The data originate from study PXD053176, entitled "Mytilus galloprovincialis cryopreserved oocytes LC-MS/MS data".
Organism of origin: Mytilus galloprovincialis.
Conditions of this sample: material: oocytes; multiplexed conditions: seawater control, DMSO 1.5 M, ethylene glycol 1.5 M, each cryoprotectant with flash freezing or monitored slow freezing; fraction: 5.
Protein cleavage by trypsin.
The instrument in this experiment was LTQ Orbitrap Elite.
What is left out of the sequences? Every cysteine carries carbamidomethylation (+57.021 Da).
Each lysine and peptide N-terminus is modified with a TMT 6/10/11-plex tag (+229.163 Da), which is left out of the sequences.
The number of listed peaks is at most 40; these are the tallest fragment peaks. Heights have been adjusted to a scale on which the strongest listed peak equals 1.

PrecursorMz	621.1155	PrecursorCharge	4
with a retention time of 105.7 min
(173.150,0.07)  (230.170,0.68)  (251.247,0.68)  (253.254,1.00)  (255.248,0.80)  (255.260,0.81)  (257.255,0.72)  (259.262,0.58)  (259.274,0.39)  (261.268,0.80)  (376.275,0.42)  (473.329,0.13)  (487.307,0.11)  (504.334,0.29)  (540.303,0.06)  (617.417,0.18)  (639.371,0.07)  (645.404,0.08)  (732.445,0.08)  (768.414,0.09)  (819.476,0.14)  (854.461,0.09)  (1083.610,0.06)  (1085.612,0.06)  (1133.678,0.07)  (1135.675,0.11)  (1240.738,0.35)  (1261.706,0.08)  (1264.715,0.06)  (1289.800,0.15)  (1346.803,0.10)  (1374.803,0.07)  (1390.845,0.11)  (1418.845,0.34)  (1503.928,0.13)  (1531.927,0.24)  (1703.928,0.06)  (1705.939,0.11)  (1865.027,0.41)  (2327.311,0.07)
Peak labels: tag ion = 230.170; y1 = 376.275; y2-NH3 = 487.307; y2 = 504.334; y3 = 617.417; b5²⁺ = 645.404; y4 = 732.445; y5 = 819.476; b5 = 1289.800; a6 = 1390.845; b6 = 1418.845; a7 = 1503.928; b7 = 1531.927; b10 = 1865.027
Assignment: KTEKDELMSDLQK
Est. probability: 0.99
Mods: only the fixed ones
Chemical formula: C97[13C]16H193N21[15N]4O33S
Calculated monoisotopic mass: 2480.4332 Da
Mass error: -0.1 ppm
Cleavages seen: 8 of 12
Species: Mytilus galloprovincialis
Neutral mass: 2480.433 Da